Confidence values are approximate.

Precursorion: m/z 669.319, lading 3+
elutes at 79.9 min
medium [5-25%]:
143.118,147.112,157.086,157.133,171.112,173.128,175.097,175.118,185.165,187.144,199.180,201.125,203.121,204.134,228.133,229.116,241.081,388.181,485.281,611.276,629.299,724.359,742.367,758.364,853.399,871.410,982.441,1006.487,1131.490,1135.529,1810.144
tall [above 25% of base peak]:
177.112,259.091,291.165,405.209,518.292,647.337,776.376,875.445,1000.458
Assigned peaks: 147.11 y1, 204.13 y2, 291.17 y3, 405.21 y4, 518.29 y5, 647.34 y6, 776.38 y7, 875.45 y8, 1006.49 y9, 1135.53 y10, 171.11 b2, 228.13 b3, 742.37 b9, 871.41 b10, 1000.46 b11, 1131.49 b12, 388.18 y4-17, 758.36 y7-18, 611.28 b8-18, 724.36 b9-18, 853.40 b10-18, 982.44 b11-18, 143.12 a2, 201.13 internal-VE-28, 229.12 internal-VE, 241.08 internal-EE-18, 259.09 internal-EE
Match: VAGTGEGGLEEMVEELNSGK 99%
Monoisotopic mass: 2004.9310 Da; Matched intensity: 79%; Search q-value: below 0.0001; Source protein: Drebrin-like protein (DBNL, Q9UJU6); Taxon: Homo sapiens; Precursor neutral mass: 2004.935 Da; Order not fixed by the main ion series: V1-A2, T4-L9

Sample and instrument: Origin (species): Homo sapiens. Sample conditions: strain: HEK293; material: cell lysate; extract: GFP-Trap affinity pull-down. Digestion was done with trypsin. Instrument = Q Exactive HF-X; fragmentation = HCD.